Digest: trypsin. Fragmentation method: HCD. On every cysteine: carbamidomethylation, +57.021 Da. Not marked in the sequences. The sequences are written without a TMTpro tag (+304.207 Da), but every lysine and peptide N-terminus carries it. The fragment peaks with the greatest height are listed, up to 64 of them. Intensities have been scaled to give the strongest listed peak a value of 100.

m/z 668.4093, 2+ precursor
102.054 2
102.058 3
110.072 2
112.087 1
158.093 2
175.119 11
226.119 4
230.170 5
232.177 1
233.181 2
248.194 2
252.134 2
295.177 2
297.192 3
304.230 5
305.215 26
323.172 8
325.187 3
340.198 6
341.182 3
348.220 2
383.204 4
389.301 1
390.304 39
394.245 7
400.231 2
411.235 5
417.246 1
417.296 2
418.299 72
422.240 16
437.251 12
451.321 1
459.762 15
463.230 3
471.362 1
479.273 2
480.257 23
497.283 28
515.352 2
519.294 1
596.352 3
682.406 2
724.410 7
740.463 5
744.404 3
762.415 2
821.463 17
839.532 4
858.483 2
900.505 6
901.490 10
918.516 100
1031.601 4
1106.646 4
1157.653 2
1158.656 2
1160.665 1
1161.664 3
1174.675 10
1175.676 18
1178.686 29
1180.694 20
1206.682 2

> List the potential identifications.
LPPGAVPPGAR - 99%

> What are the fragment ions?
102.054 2 ?
102.058 3 ?
110.072 2 ?
112.087 1 Imm-R-NH3
158.093 2 y1-NH3+
175.119 11 y1+
226.119 4 internal PGA
230.170 5 ?
232.177 1 ?
233.181 2 ?
248.194 2 ?
252.134 2 internal PPG
295.177 2 ?
297.192 3 ?
304.230 5 ?
305.215 26 whole tag
323.172 8 internal PPGA
325.187 3 internal PGAV
340.198 6 ?
341.182 3 ?
348.220 2 ?
383.204 4 y4-NH3+
389.301 1 ?
390.304 39 a1+
394.245 7 ?
400.231 2 y4+
411.235 5 y9++
417.246 1 ?
417.296 2 ?
418.299 72 b1+
422.240 16 internal PPGAV
437.251 12 ?
451.321 1 ?
459.762 15 y10++
463.230 3 ?
471.362 1 ?
479.273 2 ?
480.257 23 y5-NH3+
497.283 28 y5+
515.352 2 b2+
519.294 1 internal PPGAVP
596.352 3 y6+
682.406 2 ?
724.410 7 y8+
740.463 5 b5+
744.404 3 ?
762.415 2 ?
821.463 17 y9+
839.532 4 b6+
858.483 2 ?
900.505 6 ?
901.490 10 y10-NH3+
918.516 100 y10+
1031.601 4 ?
1106.646 4 ?
1157.653 2 ?
1158.656 2 ?
1160.665 1 ?
1161.664 3 ?
1174.675 10 ?
1175.676 18 ?
1178.686 29 ?
1180.694 20 ?
1206.682 2 ?

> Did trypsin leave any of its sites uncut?
Missed sites: 0.